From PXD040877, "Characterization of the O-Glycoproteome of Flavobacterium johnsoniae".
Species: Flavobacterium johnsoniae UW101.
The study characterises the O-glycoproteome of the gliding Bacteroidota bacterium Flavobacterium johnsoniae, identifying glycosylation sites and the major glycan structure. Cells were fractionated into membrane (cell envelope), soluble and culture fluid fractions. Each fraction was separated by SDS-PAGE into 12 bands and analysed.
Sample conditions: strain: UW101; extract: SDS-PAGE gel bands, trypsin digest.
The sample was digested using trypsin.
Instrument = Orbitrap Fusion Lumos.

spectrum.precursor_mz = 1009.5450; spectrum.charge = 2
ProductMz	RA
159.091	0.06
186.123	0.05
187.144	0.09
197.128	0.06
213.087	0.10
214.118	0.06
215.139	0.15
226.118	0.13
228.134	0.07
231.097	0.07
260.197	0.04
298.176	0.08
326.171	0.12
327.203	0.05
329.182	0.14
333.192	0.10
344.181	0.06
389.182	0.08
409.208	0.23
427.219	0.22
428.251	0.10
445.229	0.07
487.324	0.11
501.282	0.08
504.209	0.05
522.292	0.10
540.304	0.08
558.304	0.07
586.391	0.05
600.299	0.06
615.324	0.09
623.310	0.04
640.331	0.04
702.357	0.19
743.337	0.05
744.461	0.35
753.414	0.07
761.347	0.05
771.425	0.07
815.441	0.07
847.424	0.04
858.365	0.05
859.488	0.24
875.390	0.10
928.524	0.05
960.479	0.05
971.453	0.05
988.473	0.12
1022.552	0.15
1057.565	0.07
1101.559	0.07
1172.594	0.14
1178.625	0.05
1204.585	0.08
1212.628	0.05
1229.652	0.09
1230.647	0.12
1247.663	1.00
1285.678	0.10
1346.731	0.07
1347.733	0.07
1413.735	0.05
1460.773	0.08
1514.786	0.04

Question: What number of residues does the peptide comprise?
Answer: 18 residues.

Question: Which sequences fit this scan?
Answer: ETITLNVPQYN[Deamidated]GTVNIIK
Match confidence: secure

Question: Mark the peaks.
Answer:
260.197 → y2
487.324 → y4
586.391 → y5
744.461 → y7
859.488 → y8
1022.552 → y9
1247.663 → y11
1346.731 → y12
1460.773 → y13
231.097 → b2
344.181 → b3
445.229 → b4
771.425 → b7
1229.652 → y11-H2O
615.324 → y11-H2O 2+
213.087 → b2-H2O
326.171 → b3-H2O
427.219 → b4-H2O
540.304 → b5-H2O
753.414 → b7-H2O
186.123 → int. NV-CO
187.144 → int. TI-CO
197.128 → int. VP
214.118 → int. NV
215.139 → int. TI
226.118 → int. PQ
228.134 → int. LN
327.203 → int. LNV
329.182 → int. TLN
389.182 → int. PQY
428.251 → int. TLNV
504.209 → int. PQYN[Deamidated]
1230.647 → y11-H2O iso1
1347.733 → y12 iso1